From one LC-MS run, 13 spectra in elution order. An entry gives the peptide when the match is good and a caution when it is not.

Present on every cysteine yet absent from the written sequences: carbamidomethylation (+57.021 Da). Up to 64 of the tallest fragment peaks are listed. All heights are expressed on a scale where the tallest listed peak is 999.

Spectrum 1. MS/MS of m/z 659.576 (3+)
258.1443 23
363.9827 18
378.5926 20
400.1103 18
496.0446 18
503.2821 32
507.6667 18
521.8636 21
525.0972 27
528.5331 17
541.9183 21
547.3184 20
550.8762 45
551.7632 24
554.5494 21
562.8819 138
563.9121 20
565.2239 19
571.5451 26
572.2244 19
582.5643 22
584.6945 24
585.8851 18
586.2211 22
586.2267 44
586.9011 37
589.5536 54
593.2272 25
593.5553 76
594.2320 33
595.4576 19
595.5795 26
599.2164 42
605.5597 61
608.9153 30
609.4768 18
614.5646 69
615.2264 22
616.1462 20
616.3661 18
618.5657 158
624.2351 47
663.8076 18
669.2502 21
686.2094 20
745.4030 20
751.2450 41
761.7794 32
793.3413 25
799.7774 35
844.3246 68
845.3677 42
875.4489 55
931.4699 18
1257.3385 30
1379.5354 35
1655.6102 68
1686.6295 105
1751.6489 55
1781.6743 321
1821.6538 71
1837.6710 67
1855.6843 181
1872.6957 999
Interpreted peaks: no ion series assigned
Peptide candidates: not identified
Precursor neutral mass: 1975.706 Da

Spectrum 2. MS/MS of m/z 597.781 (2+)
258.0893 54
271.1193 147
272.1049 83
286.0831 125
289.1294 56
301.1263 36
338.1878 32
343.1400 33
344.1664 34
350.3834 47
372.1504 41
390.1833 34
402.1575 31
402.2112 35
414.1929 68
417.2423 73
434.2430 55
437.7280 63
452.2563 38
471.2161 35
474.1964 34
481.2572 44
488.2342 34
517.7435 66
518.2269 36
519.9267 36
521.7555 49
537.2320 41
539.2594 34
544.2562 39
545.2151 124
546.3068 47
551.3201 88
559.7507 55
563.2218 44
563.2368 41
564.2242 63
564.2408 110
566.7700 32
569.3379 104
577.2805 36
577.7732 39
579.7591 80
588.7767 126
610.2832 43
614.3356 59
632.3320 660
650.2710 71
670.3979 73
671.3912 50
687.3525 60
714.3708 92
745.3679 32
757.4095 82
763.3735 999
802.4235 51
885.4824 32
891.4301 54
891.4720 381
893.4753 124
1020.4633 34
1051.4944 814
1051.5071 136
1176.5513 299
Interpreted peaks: 417.2423 is y3; 632.3320 is y5; 763.3735 is y6; 891.4720 is y7; 1051.5071 is y8; 563.2368 is b4; 650.2710 is b5; 1020.4633 is b8; 614.3356 is y5-18; 745.3679 is y6-18; 437.7280 is y7-17(2+); 517.7435 is y8-17(2+); 286.0831 is b2-18; 545.2151 is b4-18; 588.7767 is prec-18(2+)
Peptide candidates:
* [Acetyl]-TCKMSQLER: near certain, 99%
Chemical formula: C47H83N15O17S2; Explained intensity: 45%; Backbone bonds with an ion: 7 of 8; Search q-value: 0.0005; Protein match: Protein S100-A9 (S100A9, P06702); Residues: 2-10; Precursor neutral mass: 1193.547 Da; Order taken from the database: L7-E8

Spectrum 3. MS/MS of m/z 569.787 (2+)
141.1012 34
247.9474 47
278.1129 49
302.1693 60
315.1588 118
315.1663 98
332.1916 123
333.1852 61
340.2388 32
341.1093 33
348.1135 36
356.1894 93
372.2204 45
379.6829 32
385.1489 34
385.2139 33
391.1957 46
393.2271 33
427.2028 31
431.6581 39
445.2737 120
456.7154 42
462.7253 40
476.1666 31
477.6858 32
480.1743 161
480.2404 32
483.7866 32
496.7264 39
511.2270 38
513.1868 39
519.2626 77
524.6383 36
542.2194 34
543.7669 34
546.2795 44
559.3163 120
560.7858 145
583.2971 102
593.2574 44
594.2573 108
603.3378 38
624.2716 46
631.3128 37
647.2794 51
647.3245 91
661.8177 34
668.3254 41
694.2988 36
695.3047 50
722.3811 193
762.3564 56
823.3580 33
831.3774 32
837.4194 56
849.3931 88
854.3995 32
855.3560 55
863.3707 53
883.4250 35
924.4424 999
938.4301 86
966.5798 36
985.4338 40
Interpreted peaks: no ion series assigned
Peptide candidates: unidentified
Precursor neutral mass: 1137.559 Da

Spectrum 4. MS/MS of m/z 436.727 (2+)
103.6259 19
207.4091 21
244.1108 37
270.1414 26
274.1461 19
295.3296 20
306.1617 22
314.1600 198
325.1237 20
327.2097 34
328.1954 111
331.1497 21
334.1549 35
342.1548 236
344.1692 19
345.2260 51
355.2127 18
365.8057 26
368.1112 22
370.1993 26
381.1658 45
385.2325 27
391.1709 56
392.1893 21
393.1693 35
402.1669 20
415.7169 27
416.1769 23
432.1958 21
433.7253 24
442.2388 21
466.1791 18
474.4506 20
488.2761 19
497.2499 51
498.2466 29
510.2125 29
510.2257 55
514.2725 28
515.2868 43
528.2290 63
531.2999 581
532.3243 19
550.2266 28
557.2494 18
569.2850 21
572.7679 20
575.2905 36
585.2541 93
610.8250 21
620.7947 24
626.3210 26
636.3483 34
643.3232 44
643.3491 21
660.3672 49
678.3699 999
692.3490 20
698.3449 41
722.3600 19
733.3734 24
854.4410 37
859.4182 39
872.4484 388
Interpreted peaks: 345.2260 is y3; 528.2290 is b4; 585.2541 is b5; 698.3449 is b6; 328.1954 is y3-17; 510.2257 is b4-18; 872.4484 is prec
Peptide candidates:
* RPNCGIR: likely, 80%
Precursor neutral mass: 871.439 Da

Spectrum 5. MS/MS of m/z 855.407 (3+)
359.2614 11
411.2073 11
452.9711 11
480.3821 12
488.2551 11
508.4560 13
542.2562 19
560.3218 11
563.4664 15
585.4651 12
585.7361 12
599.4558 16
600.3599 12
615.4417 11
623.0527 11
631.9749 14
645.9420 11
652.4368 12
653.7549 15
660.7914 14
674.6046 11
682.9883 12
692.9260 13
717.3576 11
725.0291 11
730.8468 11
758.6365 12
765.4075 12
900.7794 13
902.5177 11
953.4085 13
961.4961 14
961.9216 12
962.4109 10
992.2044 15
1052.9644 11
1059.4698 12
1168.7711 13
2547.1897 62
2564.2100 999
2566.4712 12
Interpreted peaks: no ion series assigned
Peptide candidates: unassigned
Precursor neutral mass: 2563.199 Da

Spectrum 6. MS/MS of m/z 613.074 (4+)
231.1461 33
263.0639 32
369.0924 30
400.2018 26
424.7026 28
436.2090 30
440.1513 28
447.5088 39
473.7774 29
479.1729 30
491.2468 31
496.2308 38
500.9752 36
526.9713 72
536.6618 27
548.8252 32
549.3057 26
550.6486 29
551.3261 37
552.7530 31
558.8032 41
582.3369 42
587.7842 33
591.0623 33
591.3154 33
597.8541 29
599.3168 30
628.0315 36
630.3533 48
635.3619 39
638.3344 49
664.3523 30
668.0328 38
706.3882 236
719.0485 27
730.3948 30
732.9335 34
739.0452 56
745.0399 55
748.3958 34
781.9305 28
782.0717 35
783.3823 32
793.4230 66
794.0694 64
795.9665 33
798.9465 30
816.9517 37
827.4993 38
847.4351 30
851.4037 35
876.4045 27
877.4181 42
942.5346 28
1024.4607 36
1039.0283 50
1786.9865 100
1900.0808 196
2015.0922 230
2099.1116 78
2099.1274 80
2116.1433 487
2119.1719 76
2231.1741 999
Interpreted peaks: 526.9713 is y13(3+); 550.6486 is y14(3+); 1786.9865 is y15; 1900.0808 is y16; 2015.0922 is y17; 2116.1433 is y18; 2231.1741 is y19; 793.4230 is y20(3+); 436.2090 is b8(2+); 816.9517 is y14-17(2+); 2099.1274 is y18-17; 479.1729 is internal-FDTD
Peptide candidates:
* AFDTDIHALRPHRGQIEVAFR: very likely, 90%
Chemical formula: C109H169N35O30; Explained intensity: 53%; Backbone bonds with an ion: 8 of 20; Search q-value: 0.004; Protein match: Histidine ammonia-lyase (HAL, P42357); Residues: 347-367; Precursor neutral mass: 2448.267 Da; Order taken from the database: L9-R21

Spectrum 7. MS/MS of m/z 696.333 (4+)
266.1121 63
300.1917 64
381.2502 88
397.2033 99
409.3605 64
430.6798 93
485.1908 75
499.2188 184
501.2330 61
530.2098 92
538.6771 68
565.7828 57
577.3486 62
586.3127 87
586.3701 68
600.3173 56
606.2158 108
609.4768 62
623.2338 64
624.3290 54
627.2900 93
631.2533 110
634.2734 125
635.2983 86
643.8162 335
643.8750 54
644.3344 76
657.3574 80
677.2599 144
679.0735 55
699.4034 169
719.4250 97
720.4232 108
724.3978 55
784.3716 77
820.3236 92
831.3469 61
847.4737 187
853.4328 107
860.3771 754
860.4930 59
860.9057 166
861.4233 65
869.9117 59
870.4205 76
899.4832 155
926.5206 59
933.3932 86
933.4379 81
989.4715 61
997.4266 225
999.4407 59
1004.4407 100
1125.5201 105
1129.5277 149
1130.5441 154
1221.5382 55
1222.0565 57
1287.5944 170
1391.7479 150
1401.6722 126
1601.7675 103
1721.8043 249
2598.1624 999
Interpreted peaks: 634.2734 is y6; 860.3771 is y8; 430.6798 is y8(2+); 997.4266 is y9; 499.2188 is y9(2+); 1125.5201 is y10; 1401.6722 is y12; 2598.1624 is y22; 1004.4407 is b9
Peptide candidates:
* AISSNMREDITYLYKHPEGSDAER: very likely, 90%
Chemical formula: C118H184N34O42S; Explained intensity: 34%; Backbone bonds with an ion: 7 of 23; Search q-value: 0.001; Protein match: Protein-glutamine gamma-glutamyltransferase K (TGM1, P22735); Residues: 531-554; Precursor neutral mass: 2781.303 Da; Order taken from the database: A1-I2, S3-D9, I10-Y12, L13-Y14, P17-E18, G19-R24

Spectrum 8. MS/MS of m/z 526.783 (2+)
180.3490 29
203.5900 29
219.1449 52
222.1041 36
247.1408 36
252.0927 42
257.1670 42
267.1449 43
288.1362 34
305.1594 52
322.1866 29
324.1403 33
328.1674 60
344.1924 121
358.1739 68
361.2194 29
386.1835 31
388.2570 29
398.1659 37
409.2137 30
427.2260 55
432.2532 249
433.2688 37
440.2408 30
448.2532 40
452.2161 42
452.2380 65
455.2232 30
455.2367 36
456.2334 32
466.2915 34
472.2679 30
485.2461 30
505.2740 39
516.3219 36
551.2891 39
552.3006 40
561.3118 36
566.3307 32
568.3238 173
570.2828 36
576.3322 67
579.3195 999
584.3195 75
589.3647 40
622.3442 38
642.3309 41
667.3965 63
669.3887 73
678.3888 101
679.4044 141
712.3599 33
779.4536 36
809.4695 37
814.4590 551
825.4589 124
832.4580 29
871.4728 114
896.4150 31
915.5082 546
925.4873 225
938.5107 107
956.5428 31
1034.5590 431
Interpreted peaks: 322.1866 is y2; 568.3238 is y4; 667.3965 is y5; 814.4590 is y6; 915.5082 is y7; 386.1835 is b3; 485.2461 is b4; 584.3195 is b5; 305.1594 is y2-17
Peptide candidates:
* HTFVVFFR: near certain, 99%
Chemical formula: C53H73N13O10; Explained intensity: 26%; Backbone bonds with an ion: 6 of 7; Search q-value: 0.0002; Protein match: Fanconi anemia group D2 protein (FANCD2, Q9BXW9); Residues: 1229-1236; Precursor neutral mass: 1051.551 Da; Order taken from the database: F7-R8

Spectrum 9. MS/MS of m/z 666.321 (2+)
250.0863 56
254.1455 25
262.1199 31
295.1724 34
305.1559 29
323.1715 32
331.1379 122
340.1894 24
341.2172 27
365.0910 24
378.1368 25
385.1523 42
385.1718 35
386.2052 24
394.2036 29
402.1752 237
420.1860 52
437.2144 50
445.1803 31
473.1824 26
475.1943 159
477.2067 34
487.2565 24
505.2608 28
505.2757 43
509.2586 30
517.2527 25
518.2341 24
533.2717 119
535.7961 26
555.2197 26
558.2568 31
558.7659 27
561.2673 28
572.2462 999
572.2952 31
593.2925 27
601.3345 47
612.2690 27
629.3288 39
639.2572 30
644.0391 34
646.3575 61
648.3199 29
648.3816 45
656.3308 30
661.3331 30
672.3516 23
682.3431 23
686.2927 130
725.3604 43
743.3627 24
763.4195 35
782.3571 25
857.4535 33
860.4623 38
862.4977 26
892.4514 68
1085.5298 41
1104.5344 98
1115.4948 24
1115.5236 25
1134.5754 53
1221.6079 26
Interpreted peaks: no ion series assigned
Peptide candidates: unknown
Precursor neutral mass: 1330.627 Da

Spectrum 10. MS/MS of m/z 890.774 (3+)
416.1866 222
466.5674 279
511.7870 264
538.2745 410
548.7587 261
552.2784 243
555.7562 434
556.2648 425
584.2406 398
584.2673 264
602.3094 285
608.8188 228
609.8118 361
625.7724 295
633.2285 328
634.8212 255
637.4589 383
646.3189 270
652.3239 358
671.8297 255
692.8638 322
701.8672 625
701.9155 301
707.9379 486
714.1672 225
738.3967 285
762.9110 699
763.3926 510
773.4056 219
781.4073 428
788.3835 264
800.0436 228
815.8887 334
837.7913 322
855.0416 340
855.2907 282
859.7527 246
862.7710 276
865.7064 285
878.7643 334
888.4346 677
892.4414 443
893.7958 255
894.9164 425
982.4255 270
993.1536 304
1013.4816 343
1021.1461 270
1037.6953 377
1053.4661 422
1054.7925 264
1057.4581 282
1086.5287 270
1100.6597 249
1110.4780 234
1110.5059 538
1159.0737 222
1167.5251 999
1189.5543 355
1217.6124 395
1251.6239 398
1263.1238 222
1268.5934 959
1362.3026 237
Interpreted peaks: 1110.5059 is y10; 555.7562 is y10(2+); 1167.5251 is y11; 584.2673 is y11(2+); 1268.5934 is y12; 552.2784 is b10(2+); 608.8188 is b11(2+); 701.8672 is b13(2+); 1086.5287 is b10-17; 692.8638 is b13-18(2+)
Peptide candidates:
* GLGSNERLEFIVSTGPYPSESAMTK: toss-up, 60%
Precursor neutral mass: 2669.300 Da

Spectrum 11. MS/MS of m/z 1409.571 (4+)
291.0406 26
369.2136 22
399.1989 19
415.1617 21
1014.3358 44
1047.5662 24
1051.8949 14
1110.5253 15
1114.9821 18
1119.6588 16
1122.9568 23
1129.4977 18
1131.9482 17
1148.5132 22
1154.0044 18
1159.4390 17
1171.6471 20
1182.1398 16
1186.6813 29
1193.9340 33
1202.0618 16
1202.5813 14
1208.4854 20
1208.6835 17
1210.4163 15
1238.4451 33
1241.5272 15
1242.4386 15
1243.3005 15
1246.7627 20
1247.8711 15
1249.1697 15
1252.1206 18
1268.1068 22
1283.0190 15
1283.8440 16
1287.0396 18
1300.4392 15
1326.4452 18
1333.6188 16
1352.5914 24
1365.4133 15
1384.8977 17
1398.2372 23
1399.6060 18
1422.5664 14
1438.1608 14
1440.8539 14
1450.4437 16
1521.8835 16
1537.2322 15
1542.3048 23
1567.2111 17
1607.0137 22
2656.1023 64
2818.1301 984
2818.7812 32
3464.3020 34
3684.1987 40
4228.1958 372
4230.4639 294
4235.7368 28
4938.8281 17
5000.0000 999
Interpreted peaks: no ion series assigned
Peptide candidates: no confident match
Precursor neutral mass: 5634.255 Da

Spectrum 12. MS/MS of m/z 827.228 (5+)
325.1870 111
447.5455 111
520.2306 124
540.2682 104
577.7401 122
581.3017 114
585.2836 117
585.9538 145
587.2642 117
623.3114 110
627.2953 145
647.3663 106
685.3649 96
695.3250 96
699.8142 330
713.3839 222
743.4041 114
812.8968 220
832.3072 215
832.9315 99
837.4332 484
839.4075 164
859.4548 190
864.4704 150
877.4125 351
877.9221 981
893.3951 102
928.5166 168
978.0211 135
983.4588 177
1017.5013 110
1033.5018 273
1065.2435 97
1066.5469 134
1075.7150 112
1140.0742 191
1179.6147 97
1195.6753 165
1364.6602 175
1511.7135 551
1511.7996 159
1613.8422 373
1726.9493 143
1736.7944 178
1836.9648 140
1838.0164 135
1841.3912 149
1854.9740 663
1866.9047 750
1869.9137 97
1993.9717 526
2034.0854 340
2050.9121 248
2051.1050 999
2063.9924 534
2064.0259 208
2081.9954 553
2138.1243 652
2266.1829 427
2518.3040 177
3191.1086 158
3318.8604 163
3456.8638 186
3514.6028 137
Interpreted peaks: 540.2682 is y4; 627.2953 is y5; 837.4332 is y7; 1179.6147 is y10; 1613.8422 is y14; 1726.9493 is y15; 1854.9740 is y16; 2051.1050 is y18; 2138.1243 is y19; 713.3839 is y19(3+); 2266.1829 is y20; 520.2306 is b9(2+); 699.8142 is b12(2+); 1511.7135 is b13; 812.8968 is b14(2+); 877.4125 is b15(2+); 585.2836 is b15(3+); 1866.9047 is b16; 2081.9954 is b18; 581.3017 is y10-18(2+); 1836.9648 is y16-18; 2034.0854 is y18-17; 1736.7944 is b15-17; 2063.9924 is b18-18; 325.1870 is internal-PVQ
Peptide candidates:
* SPTHLNHDHDIMLLELQSPVQLTGYIQTLPLSHNNR: very likely, 90%
Chemical formula: C181H287N53O56S; Explained intensity: 55%; Backbone bonds with an ion: 15 of 35; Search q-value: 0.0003; Protein match: Kallikrein-13 (KLK13, Q9UKR3); Residues: 115-150; Precursor neutral mass: 4131.104 Da; Order taken from the database: S1-H9, D10-M12, P19-V20, T23-I26, Q27-L29, P30-L31, H33-R36

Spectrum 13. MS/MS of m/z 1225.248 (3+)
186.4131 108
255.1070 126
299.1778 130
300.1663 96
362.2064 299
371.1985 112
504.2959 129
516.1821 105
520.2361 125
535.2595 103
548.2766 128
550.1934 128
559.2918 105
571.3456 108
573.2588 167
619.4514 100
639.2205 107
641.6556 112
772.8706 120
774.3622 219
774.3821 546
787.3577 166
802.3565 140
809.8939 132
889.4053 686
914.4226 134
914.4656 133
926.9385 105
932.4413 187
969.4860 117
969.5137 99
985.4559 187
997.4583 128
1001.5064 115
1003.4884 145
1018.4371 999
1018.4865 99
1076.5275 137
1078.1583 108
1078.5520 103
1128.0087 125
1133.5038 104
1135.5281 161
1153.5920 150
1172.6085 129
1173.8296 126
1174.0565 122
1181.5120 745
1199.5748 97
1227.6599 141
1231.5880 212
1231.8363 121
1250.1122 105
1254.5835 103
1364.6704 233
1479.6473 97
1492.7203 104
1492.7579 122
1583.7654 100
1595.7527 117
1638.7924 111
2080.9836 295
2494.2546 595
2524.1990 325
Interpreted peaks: 362.2064 is y3; 548.2766 is y4; 774.3821 is y6; 889.4053 is y7; 1018.4371 is y8; 1181.5120 is y9; 1479.6473 is y12; 2524.1990 is y23; 1364.6704 is b12; 1492.7203 is b14; 969.4860 is b9-18; 520.2361 is internal-NLYE
Peptide candidates:
* ELGLLDCVSYITGASGSTWALANLYEDPEWSQK: very likely, 90%
Chemical formula: C164H245N39O55S; Explained intensity: 38%; Backbone bonds with an ion: 10 of 32; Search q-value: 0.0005; Protein match: Cytosolic phospholipase A2 beta (PLA2G4B, P0C869); Residues: 321-353; Precursor neutral mass: 3672.722 Da; Order taken from the database: E1-Y10, I11-T12, G13-A14, S15-L21, A22-L24, P28-E29, S31-K33

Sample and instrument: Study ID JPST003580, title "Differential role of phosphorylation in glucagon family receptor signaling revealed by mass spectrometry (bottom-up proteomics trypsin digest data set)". The sample was obtained from Homo sapiens. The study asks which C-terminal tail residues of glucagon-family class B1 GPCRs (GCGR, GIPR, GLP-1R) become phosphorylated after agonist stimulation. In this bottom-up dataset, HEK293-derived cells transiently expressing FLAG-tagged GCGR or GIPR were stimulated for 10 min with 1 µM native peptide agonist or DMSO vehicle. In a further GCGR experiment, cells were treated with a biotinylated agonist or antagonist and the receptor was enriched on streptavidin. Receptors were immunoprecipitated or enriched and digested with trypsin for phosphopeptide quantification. Protease for the digest: trypsin.